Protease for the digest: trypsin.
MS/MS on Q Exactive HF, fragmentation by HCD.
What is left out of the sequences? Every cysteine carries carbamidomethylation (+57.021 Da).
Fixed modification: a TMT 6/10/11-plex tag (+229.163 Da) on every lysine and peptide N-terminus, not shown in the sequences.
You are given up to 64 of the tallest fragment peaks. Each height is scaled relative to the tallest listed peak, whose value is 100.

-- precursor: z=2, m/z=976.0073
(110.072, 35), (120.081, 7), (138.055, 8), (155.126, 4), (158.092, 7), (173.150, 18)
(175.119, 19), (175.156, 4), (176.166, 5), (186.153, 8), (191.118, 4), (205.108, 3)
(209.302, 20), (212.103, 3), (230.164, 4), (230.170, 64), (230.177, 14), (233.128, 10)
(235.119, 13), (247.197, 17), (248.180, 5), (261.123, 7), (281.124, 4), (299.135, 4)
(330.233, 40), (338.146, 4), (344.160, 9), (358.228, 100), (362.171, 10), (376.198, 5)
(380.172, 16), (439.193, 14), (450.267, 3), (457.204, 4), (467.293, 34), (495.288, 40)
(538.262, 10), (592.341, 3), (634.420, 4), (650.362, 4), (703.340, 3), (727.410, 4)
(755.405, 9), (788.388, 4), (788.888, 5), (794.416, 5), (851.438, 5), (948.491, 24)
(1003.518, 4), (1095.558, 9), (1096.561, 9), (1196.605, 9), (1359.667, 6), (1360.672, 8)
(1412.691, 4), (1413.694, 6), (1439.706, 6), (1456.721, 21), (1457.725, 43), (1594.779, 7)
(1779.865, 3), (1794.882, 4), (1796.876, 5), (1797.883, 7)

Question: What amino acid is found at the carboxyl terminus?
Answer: Arginine, written R.

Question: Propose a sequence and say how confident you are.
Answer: QHPYTFPGGSGTVFAR
Probability: 99%

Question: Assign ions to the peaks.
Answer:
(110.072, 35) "imm(H)", (120.081, 7) "imm(F)", (138.055, 8) "?", (155.126, 4) "?", (158.092, 7) "y1-NH3", (173.150, 18) "?"
(175.119, 19) "y1", (175.156, 4) "?", (176.166, 5) "?", (186.153, 8) "?", (191.118, 4) "?", (205.108, 3) "?"
(209.302, 20) "?", (212.103, 3) "int(PGG)", (230.164, 4) "?", (230.170, 64) "tag ion", (230.177, 14) "?", (233.128, 10) "int(PY-CO)"
(235.119, 13) "int(HP)", (247.197, 17) "?", (248.180, 5) "?", (261.123, 7) "int(PY)", (281.124, 4) "?", (299.135, 4) "int(PGGS)"
(330.233, 40) "a1", (338.146, 4) "?", (344.160, 9) "int(PYT-H2O)", (358.228, 100) "b1", (362.171, 10) "int(PYT)", (376.198, 5) "y3-NH3"
(380.172, 16) "?", (439.193, 14) "?", (450.267, 3) "?", (457.204, 4) "int(PGGSGT)", (467.293, 34) "a2", (495.288, 40) "b2"
(538.262, 10) "?", (592.341, 3) "b3", (634.420, 4) "?", (650.362, 4) "y6", (703.340, 3) "?", (727.410, 4) "a4"
(755.405, 9) "b4", (788.388, 4) "y15-H2O^2", (788.888, 5) "y15-NH3^2", (794.416, 5) "y8", (851.438, 5) "y9", (948.491, 24) "y10"
(1003.518, 4) "b6", (1095.558, 9) "y11", (1096.561, 9) "y11 13C", (1196.605, 9) "y12", (1359.667, 6) "y13", (1360.672, 8) "y13 13C"
(1412.691, 4) "?", (1413.694, 6) "?", (1439.706, 6) "y14-NH3", (1456.721, 21) "y14", (1457.725, 43) "?", (1594.779, 7) "?"
(1779.865, 3) "?", (1794.882, 4) "?", (1796.876, 5) "?", (1797.883, 7) "?"

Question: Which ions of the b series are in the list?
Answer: b1, b2, b3, b4 and b6.